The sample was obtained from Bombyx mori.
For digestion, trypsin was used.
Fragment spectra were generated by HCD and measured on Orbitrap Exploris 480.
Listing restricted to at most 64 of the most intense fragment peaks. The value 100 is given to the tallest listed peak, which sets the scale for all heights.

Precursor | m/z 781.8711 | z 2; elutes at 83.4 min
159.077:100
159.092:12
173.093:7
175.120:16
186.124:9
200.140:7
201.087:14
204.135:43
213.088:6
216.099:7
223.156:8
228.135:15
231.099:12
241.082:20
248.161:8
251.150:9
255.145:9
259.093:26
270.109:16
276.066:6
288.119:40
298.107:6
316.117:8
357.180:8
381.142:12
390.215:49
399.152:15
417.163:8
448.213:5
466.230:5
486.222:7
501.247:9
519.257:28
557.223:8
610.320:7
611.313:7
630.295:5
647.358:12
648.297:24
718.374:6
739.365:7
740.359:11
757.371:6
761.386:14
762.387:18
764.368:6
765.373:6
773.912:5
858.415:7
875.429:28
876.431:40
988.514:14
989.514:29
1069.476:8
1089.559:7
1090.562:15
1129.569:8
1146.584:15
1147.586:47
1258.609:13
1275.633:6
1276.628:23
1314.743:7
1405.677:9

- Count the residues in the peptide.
  The peptide is 14 residues long.

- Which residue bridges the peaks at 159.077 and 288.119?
  Subtraction gives 129.042, which matches the residue mass of glutamate (E) (129.043).

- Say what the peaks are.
  159.077 -> b2, 159.092 -> immonium W, 173.093 -> internal AE-CO, 186.124 -> y2-H2O, 200.140 -> internal LN-CO, 201.087 -> internal AE, 204.135 -> y2, 228.135 -> internal LN, 231.099 -> internal EE-CO, 241.082 -> internal EE-H2O, 259.093 -> internal EE, 270.109 -> b3-H2O, 288.119 -> b3, 298.107 -> internal EEG-H2O, 316.117 -> internal EEG, 357.180 -> internal NLE, 390.215 -> y3, 399.152 -> b4-H2O, 417.163 -> b4, 486.222 -> internal NLEE, 501.247 -> y4-H2O, 519.257 -> y4, 557.223 -> b6-H2O, 630.295 -> y5-H2O, 648.297 -> y5, 761.386 -> y6, 875.429 -> y7, 988.514 -> y8, 1089.559 -> y9, 1146.584 -> y10, 1258.609 -> y11-NH3, 1275.633 -> y11

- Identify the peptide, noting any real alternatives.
  SAEEGTLNLEEWGK
Confidence: 99%